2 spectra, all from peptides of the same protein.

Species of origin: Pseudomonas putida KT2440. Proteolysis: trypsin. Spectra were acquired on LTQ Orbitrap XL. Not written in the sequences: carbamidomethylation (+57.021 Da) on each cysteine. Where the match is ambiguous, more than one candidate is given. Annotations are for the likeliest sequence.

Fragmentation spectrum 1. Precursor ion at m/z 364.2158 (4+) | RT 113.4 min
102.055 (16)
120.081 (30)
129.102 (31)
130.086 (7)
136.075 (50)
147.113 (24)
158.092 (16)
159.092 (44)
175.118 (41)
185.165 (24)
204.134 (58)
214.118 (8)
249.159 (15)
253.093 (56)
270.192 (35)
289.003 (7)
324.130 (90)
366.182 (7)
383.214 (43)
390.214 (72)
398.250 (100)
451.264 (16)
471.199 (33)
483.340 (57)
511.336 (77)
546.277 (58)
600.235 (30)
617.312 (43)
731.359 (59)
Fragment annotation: y1 +R 175.12, y3 +AH 383.21, y4 +Y 546.28, y5 +A 617.31, y6 +N 731.36, y6^2 366.18, b2 +RL 270.19, b3 +Q 398.25, b4 +L 511.34, y1-NH3 158.09, a4 483.34, internal VN 214.12, immonium Y 136.08
Likeliest peptide: RLQLLVNAYAHR
P(correct): 99%
Probably mixed in: DHAFEVWGK/3 at m/z 363.51, with y1 147.11, y2 204.13, b2 253.09, b3 324.13, y3 390.21, b4 471.20, b5 600.24

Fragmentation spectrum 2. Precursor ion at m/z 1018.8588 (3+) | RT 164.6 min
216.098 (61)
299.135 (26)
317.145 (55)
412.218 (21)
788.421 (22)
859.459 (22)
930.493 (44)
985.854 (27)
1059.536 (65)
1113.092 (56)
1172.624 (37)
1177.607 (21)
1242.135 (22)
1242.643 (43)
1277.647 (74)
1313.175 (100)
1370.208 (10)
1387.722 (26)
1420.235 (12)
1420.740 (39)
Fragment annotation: y6 788.42, y7 +A 859.46, y8 +A 930.49, y9 +E 1059.54, y10 +L 1172.62, y12 +SQ 1387.72, y19^2 1113.09, y20^2 +E 1177.61, y21^2 +E 1242.14, y22^2 +A 1277.65, y23^2 +A 1313.18, y25^2 +TL 1420.24, b2 +SQ 216.10, b3 +T 317.15, b3-H2O 299.14, b4-H2O 412.22, y21^2 isotope 1242.64, y25^2 isotope 1420.74
Likeliest peptide: SQTLAAEEPEKLEQLSQLEAAQDELKR
P(correct): 99%

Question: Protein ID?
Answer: Chromosome partitioning protein ParA (PP_0693, Q88Q05).

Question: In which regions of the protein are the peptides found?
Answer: SQTLAAEEPEKLEQLSQLEAAQDELKR (536-562), RLQLLVNAYAHR (671-682).

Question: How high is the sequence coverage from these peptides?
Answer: 39 of its 943 residues (4%).